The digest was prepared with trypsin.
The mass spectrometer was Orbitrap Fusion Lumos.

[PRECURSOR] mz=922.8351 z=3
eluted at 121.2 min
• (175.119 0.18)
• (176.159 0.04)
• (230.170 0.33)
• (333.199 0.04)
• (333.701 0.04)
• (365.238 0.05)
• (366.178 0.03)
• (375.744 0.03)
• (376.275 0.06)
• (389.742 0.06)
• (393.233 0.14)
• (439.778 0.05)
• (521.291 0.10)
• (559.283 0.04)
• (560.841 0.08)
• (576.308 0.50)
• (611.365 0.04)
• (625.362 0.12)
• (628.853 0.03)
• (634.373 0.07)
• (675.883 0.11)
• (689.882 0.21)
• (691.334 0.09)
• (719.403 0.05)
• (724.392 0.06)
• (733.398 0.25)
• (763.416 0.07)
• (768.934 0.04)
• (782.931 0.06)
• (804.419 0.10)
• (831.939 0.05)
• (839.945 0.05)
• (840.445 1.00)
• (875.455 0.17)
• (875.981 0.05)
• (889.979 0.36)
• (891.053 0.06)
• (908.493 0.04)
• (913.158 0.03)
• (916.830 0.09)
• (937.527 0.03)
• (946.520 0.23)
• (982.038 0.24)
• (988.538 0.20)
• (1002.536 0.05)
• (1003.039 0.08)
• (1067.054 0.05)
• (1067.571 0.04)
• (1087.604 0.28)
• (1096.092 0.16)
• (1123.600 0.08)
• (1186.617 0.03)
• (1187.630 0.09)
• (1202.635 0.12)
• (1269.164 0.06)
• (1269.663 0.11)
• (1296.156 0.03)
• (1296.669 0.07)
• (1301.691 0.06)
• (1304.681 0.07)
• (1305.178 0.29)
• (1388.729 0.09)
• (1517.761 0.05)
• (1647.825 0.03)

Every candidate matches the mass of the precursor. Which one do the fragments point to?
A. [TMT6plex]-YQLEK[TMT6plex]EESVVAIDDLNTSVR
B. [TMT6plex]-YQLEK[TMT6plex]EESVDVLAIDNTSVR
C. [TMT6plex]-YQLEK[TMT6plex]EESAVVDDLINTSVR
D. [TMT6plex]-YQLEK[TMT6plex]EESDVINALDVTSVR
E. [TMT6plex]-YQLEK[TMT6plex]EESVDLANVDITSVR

The answer is B. Number of matched b and y ions: 23 for A, 29 for B, 20 for C, 19 for D and 21 for E.

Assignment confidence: confident, 99%
Explained peaks: y1 175.119 | whole tag 230.170 | a1 365.238 | b1 393.233 | b2 521.291 | y5-NH3 559.283 | b5++ 560.841 | y5 576.308 | b6++ 625.362 | b3 634.373 | b7++ 689.882 | y6 691.334 | b8-H2O++ 724.392 | b8++ 733.398 | b4 763.416 | b9++ 782.931 | y7 804.419 | b10-NH3++ 831.939 | b10++ 840.445 | y8 875.455 | b11++ 889.979 | p-H2O+++ 916.830 | b12++ 946.520 | b13++ 982.038 | y9 988.538 | y16++ 1002.536 | y16++ M+1 1003.039 | y17++ 1067.054 | y10 1087.604 | b15++ 1096.092 | y18++ 1123.600 | y19++ 1187.630 | y11 1202.635 | y12 1301.691 | y13 1388.729 | y14 1517.761